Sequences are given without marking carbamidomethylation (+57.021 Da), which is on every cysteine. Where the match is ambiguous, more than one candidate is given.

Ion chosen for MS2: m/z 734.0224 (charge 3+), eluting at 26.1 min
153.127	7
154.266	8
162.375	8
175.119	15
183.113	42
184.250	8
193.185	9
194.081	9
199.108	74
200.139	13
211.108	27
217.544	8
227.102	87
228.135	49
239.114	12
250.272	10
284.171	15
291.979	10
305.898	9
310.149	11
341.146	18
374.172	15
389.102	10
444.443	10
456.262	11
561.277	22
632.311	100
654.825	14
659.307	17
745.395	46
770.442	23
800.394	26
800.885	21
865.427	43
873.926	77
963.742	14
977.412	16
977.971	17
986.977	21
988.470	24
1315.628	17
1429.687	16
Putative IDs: {"LNPEFGLDGDKEDWKATHK": "90%"}
Elemental formula: C98H146N26O32 | Theoretical neutral mass: 2199.0596 Da | Explained intensity: 40% | Cleavages seen: 8 of 18 | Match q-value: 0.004 | Source protein: L-lactate dehydrogenase (LDHB, B5X4K4) | Position in protein: 215-233 | Taxon: Salmo salar | Precursor neutral mass: 2199.045 Da | Order taken from the database: L1-N2, P3-E4, G6-L7, D8-E12, W14-K15, A16-T17, H18-K19
What each peak is:
* 873.926 = y15^2
* 228.135 = b2
* 865.427 = y15-NH3^2
* 211.108 = b2-NH3
* 800.394 = y14^2
* 770.442 = y6
* 986.977 = y17^2
* 341.146 = internal-NPE
* 977.971 = y17-H2O^2
* 659.307 = internal-PEFGLD
* 1315.628 = b12
* 1429.687 = y12
* 284.171 = y2
* 374.172 = internal-PEF
* 200.139 = a2
* 456.262 = y4

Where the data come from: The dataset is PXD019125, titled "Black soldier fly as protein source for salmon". Derived from Salmo salar. Sample details: material: skin mucus; time: 7 weeks of feeding. The digest was prepared with trypsin. The instrument was Q Exactive, and the fragmentation method was HCD.